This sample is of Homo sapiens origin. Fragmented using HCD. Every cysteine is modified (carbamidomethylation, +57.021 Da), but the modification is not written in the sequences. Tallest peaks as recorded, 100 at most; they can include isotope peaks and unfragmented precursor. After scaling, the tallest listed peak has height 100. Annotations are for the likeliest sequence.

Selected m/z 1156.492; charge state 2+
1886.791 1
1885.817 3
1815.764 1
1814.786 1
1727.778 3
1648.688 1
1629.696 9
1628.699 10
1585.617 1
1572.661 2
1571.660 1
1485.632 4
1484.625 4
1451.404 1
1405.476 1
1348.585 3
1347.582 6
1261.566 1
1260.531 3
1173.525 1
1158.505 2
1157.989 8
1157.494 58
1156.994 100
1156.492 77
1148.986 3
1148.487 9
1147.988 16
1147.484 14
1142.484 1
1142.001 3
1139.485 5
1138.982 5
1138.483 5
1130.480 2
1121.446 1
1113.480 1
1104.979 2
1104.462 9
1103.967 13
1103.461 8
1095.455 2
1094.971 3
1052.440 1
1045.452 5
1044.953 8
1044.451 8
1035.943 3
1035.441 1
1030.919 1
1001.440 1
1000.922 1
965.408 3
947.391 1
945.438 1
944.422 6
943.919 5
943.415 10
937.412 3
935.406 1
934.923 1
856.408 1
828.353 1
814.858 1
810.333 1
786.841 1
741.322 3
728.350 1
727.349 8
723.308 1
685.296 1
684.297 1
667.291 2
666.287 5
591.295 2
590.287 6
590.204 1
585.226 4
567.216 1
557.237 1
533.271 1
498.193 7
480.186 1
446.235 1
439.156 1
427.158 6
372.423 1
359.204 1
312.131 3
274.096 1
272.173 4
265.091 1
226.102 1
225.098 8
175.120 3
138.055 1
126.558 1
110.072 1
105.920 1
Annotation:
175.120 → y1 +R
272.173 → y2 +P
359.204 → y3 +S
446.235 → y4 +S
533.271 → y5 +S
590.287 → y6 +G
727.349 → y7 +H
856.408 → y8 +E
943.415 → y9 +S
1173.525 → y11 +TE
1260.531 → y12 +S
1347.582 → y13 +S
1484.625 → y14 +H
1571.660 → y15 +S
1628.699 → y16 +G
814.858 → y16 2+
1727.778 → y17 +V
1814.786 → y18 +S
1885.817 → y19 +A
1000.922 → y20 2+ +D
1044.451 → y21 2+ +S
225.098 → b2 +SH
312.131 → b3 +S
427.158 → b4 +D
498.193 → b5 +A
585.226 → b6 +S
684.297 → b7 +V
741.322 → b8 +G
828.353 → b9 +S
965.408 → b10 +H
1052.440 → b11 +S
685.296 → b14 2+ +STE
1585.617 → b16 +SE
934.923 → y19-NH3 2+
1035.441 → y21-H2O 2+
1035.943 → y21-NH3 2+
1103.967 → y22-H2O 2+
480.186 → b5-H2O
567.216 → b6-H2O
666.287 → b7-H2O
723.308 → b8-H2O
810.333 → b9-H2O
947.391 → b10-H2O
1121.446 → b12-H2O
937.412 → a10
1147.484 → prec-H2O 2+
1156.492 → prec 2+
110.072 → imm. H
226.102 → b2 iso1
591.295 → y6 iso1
667.291 → b7-H2O iso1
728.350 → y7 iso1
944.422 → y9 iso1
1044.953 → y21 2+ iso1
1045.452 → y21 2+ iso2
1104.462 → y22-H2O 2+ iso1
1147.988 → prec-H2O 2+ iso1
1148.487 → prec-H2O 2+ iso2
1148.986 → prec-H2O 2+ iso3
1156.994 → prec 2+ iso1
1157.494 → prec 2+ iso2
1157.989 → prec 2+ iso3
1348.585 → y13 iso1
1485.632 → y14 iso1
1572.661 → y15 iso1
1629.696 → y16 iso1
Likeliest peptide: SHSDASVGSHSSTESEHGSSSPR (very high)
Formula: C89H138N32O41; Calculated monoisotopic mass: 2310.9697 Da; Matched intensity: 89%; Backbone bonds with an ion: 20 of 22; Source protein: Dynamin-binding protein (DNMBP, Q6XZF7); Organism: Homo sapiens; Precursor neutral mass: 2310.969 Da; Order taken from the database: S1-H2, T13-E14